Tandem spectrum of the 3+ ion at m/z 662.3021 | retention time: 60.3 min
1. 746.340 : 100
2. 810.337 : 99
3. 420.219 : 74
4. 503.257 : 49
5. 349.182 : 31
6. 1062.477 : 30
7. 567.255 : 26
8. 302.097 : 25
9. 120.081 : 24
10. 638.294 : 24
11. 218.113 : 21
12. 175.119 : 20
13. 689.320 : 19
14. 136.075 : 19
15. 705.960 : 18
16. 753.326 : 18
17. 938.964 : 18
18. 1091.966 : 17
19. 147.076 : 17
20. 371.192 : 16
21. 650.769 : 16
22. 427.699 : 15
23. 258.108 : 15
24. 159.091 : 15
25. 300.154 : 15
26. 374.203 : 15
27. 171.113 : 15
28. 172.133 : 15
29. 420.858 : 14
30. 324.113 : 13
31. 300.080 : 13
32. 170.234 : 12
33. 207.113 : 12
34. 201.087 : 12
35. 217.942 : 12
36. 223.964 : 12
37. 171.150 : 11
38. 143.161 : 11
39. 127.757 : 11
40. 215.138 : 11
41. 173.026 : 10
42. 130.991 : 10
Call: LGEAYQVADDLGDAM(ox)ASSR
Certainty: 99%
PTMs: oxidation on M15 | Formula: C81H129N23O33S | Theoretical neutral mass: 1983.8844 Da | Precursor error: +0.0 ppm | Bond coverage: 11 of 18 | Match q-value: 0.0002
Annotated peaks: 136.075 is imm(Y), 171.113 is b2, 175.119 is y1, 201.087 is internal EA, 258.108 is internal GEA, 300.154 is b3, 302.097 is internal ADD, 349.182 is y3, 371.192 is b4, 420.219 is y4, 503.257 is y5-CH4SO, 567.255 is y5, 638.294 is y6, 689.320 is y7-CH4SO, 746.340 is y8-CH4SO, 753.326 is y7, 810.337 is y8, 1062.477 is b10

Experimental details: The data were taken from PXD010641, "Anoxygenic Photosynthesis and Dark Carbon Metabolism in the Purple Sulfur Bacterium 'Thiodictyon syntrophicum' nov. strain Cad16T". The analysed material came from Candidatus Thiodictyon syntrophicum str. Cad16. Sample details: strain: Cad16T; genome: GCA_002813775.1; material: cells from in situ dialysis bag culture; medium: autotrophic Pfennig's medium II; setting: Lake Cadagno chemocline, in situ. Digested with trypsin. Fragmentation: HCD; instrument: Q Exactive.